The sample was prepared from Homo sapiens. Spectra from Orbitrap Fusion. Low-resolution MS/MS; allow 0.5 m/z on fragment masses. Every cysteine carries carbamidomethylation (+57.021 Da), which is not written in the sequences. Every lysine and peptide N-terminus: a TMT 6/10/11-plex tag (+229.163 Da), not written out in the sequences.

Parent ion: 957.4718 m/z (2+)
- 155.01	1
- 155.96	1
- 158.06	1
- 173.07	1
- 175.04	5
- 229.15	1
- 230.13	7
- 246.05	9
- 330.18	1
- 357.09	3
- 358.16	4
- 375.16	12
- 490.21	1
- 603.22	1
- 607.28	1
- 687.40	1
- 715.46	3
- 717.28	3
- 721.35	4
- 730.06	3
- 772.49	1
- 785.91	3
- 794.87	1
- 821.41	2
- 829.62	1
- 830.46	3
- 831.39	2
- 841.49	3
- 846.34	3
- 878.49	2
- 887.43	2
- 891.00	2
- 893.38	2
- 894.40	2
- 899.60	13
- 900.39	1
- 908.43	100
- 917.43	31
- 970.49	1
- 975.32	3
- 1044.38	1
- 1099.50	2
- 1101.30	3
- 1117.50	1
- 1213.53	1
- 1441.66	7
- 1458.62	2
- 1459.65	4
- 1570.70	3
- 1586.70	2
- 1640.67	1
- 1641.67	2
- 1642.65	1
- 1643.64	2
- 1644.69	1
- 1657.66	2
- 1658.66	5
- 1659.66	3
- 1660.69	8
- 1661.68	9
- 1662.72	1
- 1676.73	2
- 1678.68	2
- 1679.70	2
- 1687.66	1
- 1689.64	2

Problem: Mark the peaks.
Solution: 175.04 y1 | 246.05 y2 | 375.16 y3 | 490.21 y4 | 603.22 y5 | 717.28 y6 | 846.34 y7 | 975.32 y8 | 358.16 b1 | 715.46 b2 | 357.09 y3-18 | 1044.38 y9-98 | 1101.30 y10-98 | 1458.62 y11-98 | 730.06 y11-98^2+ | 841.49 b4-98 | 970.49 b5-98 | 1099.50 b6-98 | 1213.53 b7-98 | 1441.66 b9-98 | 721.35 b9-98^2+ | 1570.70 b10-98 | 785.91 b10-98^2+ | 1641.67 b11-98 | 821.41 b11-98^2+ | 330.18 a1 | 908.43 precursor-98^2+ | 1642.65 b11-98 isotope

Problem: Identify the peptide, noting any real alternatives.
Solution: QKGS(ph)EENLDEAR
How sure: almost certain, 99%